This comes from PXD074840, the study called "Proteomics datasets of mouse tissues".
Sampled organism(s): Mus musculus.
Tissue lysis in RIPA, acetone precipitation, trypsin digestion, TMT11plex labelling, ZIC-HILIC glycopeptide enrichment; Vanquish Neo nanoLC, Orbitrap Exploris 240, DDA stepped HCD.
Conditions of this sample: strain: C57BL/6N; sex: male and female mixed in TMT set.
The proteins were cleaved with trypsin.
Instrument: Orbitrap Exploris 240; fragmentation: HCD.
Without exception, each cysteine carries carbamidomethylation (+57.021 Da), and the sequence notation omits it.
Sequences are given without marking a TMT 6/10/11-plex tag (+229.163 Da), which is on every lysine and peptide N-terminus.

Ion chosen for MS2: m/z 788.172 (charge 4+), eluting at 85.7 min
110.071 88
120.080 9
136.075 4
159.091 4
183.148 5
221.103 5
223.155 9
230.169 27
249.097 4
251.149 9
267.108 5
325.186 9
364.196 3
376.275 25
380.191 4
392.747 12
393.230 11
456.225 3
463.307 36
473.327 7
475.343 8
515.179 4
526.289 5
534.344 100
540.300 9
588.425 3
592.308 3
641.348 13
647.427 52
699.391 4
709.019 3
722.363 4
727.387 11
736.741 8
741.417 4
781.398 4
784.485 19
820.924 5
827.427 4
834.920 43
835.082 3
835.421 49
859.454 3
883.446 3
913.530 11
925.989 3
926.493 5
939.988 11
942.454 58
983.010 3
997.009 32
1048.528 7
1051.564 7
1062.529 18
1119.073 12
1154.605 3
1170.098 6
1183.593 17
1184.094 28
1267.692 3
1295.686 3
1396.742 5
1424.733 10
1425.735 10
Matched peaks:
- 376.275: y1
- 463.307: y2
- 534.344: y3
- 647.427: y4
- 784.485: y5
- 392.747: y5++
- 913.530: y6
- 741.417: y11++
- 736.741: y17+++
- 393.230: b1
- 540.300: b2
- 641.348: b3
- 827.427: b4
- 942.454: b5
- 722.363: b9++
- 834.920: b11++
- 883.446: b12++
- 939.988: b13++
- 997.009: b14++
- 1062.529: b15++
- 1119.073: b16++
- 1183.593: b17++
- 835.082: b18+++
- 223.155: y2-H2O++
- 249.097: int EH-H2O
- 251.149: int HL
- 267.108: int EH
- 325.186: int PLN
- 380.191: int LEH
- 456.225: int PLNM
- 727.387: int PTRFPQ
- 110.071: imm(H)
- 120.080: imm(F)
- 136.075: imm(Y)
- 159.091: imm(W)
- 230.169: tag ion
- 835.421: b11++ iso1
- 1184.094: b17++ iso1
ID: YFTWDPTRFPQPLNMLEHLASK
Confidence: high, 99%
Mods: only the fixed ones
Molecular formula: C142[13C]8H223N33[15N]2O37S
Explained intensity: 86%
Source protein: Neutral alpha-glucosidase AB (Ganab, Q8BHN3)
Protein positions: 438-459
Species: Mus musculus
Precursor neutral mass: 3148.659 Da
Residues whose order the peaks leave open: P6-F9, P10-Q11